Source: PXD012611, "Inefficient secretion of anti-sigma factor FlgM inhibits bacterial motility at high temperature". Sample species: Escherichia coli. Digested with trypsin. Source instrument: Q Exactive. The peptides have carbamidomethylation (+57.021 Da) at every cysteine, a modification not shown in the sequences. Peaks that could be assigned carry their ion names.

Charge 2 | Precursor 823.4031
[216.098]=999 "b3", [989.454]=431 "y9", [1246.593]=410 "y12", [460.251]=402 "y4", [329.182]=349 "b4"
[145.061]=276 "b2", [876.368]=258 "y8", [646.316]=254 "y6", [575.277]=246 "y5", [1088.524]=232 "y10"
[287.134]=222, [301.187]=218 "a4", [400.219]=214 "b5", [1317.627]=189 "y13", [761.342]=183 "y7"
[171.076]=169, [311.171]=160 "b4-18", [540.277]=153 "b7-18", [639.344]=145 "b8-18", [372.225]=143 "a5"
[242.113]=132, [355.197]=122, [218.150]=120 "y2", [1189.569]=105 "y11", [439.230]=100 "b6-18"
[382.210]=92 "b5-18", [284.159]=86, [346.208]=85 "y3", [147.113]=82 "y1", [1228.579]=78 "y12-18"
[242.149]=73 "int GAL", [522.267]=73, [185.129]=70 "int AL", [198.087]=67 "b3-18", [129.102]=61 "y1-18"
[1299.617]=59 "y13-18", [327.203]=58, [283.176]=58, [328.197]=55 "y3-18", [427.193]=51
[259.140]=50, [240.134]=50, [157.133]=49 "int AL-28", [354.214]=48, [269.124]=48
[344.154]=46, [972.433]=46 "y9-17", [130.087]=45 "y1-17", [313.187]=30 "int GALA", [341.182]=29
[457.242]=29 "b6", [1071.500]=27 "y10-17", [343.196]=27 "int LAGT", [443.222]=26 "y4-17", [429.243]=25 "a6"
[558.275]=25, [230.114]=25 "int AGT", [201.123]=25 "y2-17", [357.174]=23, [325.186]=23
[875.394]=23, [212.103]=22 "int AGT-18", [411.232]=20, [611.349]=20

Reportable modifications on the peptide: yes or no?
Yes, the following: deamidation on N10 and deamidation on N13.

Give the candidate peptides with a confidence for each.
SGALAGTVLN(+0.98)DAN(+0.98)NQAK
Match confidence: high, 95%

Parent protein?
D-galactose/methyl-galactoside binding periplasmic protein MglB (mglB, P0AEE5), residues 270 to 286.

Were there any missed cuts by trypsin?
None.

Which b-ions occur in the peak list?
b2, b3, b4, b5 and b6.